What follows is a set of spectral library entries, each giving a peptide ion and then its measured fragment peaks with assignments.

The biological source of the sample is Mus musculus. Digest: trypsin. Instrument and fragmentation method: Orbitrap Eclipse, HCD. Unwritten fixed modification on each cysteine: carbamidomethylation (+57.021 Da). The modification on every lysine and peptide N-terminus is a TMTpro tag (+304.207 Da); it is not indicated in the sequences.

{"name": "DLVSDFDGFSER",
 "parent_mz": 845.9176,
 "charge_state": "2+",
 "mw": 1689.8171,
 "peakList": [[120.081,692,"immonium F"],[158.093,307,"y1-NH3"],[175.119,1672,"y1"],[181.599,256],[217.082,300,"int(SE)"],[230.171,416],[304.162,283,"y2"],[374.167,532,"y3-NH3"],[391.194,308,"y3"],[420.242,2072,"b1"],[505.331,255,"a2"],[533.326,1231,"b2"],[577.274,301,"y5-H2O"],[578.257,320,"y5-NH3"],[595.284,10000,"y5"],[604.400,272,"a3"],[632.395,1255,"b3"],[693.284,232,"y6-NH3"],[710.311,307,"y6"],[719.427,350,"b4"],[834.454,1705,"b5"],[836.911,340,"precursor-H2O++"],[857.379,4539,"y7"],[972.407,415,"y8"],[1059.439,1205,"y9"],[1096.549,1342,"b7"],[1153.570,668,"b8"],[1158.507,782,"y10"],[1253.581,230,"y11-H2O"],[1271.591,3557,"y11"],[1386.617,405],[1461.662,521],[1512.667,715],[1515.680,440],[1517.688,444],[1518.685,782],[1529.689,2286],[1530.688,2913],[1533.700,1898],[1535.708,3110]]}
Est. probability: 99%

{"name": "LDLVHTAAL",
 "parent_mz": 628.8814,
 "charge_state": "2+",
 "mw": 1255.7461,
 "peakList": [[110.071,4451,"immonium H"],[120.081,268],[173.092,250,"int(TA)"],[181.602,710],[193.108,279],[203.139,485,"y2"],[221.103,442,"int(HT-H2O)"],[239.114,933,"int(HT)"],[244.129,238,"int(TAA)"],[274.130,245],[305.215,207,"cleaved tag"],[310.152,252,"int(HTA)"],[381.188,340,"int(HTAA)"],[418.299,376,"b1"],[419.778,224],[427.775,352],[434.257,203],[441.772,3428,"b5++"],[451.321,395],[469.293,909],[470.283,1161],[478.299,600],[483.291,3745,"b6-H2O++"],[492.296,2334,"b6++"],[494.272,630,"y5-H2O"],[504.812,1157],[505.801,296],[512.283,491,"y5"],[518.810,1724,"b7-H2O++"],[527.815,808,"b7++"],[533.326,3433,"b2"],[554.329,356,"b8-H2O++"],[563.333,555,"b8++"],[619.875,519,"precursor-H2O++"],[646.410,4897,"b3"],[647.388,407],[717.483,1036,"a4"],[745.479,10000,"b4"],[760.473,230],[882.537,262,"b5"]]}
Est. probability: 99%

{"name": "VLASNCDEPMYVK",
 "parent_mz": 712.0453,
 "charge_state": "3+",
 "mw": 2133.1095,
 "peakList": [[136.076,1196,"immonium Y"],[153.102,2317],[181.602,490],[184.072,373,"int(SN-H2O)"],[185.056,481],[201.106,3765,"int(PM-CO)"],[202.082,545,"int(SN)"],[229.101,3210,"int(PM)"],[230.171,654],[233.181,485],[235.144,550],[245.077,679,"int(DE)"],[267.116,515],[276.065,902,"int(CD)"],[305.215,1257,"cleaved tag"],[340.133,503],[369.104,671],[376.288,1555,"a1"],[392.164,1630,"int(PMY)"],[404.283,5742,"b1"],[405.108,690,"int(CDE)"],[451.320,10000,"y1"],[471.276,512,"y5++"],[475.259,602],[477.140,438,"int(SNCD)"],[517.367,6260,"b2"],[550.389,7578,"y2"],[560.410,382,"a3"],[588.405,6836,"b3"],[657.426,1042,"b4-H2O"],[675.437,2766,"b4"],[771.469,617,"b5-H2O"],[789.479,2771,"b5"],[844.492,1774,"y4"],[941.545,3057,"y5"],[949.510,901,"b6"],[1064.536,2433,"b7"],[1165.584,865,"a8"],[1176.558,435,"b8-NH3"],[1193.579,3611,"b8"]]}
Est. probability: 99%

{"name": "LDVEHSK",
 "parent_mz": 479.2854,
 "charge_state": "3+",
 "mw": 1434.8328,
 "peakList": [[110.071,9917,"immonium H"],[181.604,1175],[221.103,461],[225.098,651,"int(HS)"],[230.170,1161],[233.180,611],[249.098,670,"int(EH-H2O)"],[267.109,720,"int(EH)"],[305.214,2047,"cleaved tag"],[329.204,1309,"y3-H2O++"],[338.209,2206,"y3++"],[388.288,594],[418.298,1635,"b1"],[434.257,1781],[439.230,595],[449.751,499,"b5++"],[450.253,706],[451.320,4177,"y1"],[457.238,718],[473.616,993],[493.769,547],[533.325,10000,"b2"],[538.352,9185,"y2"],[547.341,663],[548.336,450],[571.294,560],[576.289,765],[604.399,751,"a3"],[632.358,452],[632.394,3677,"b3"],[638.357,797],[638.857,844],[640.363,657],[641.366,788],[675.410,2006,"y3"],[733.441,1202,"a4"],[761.436,5825,"b4"],[1114.570,459],[1116.570,564],[1126.606,585]]}
Est. probability: 99%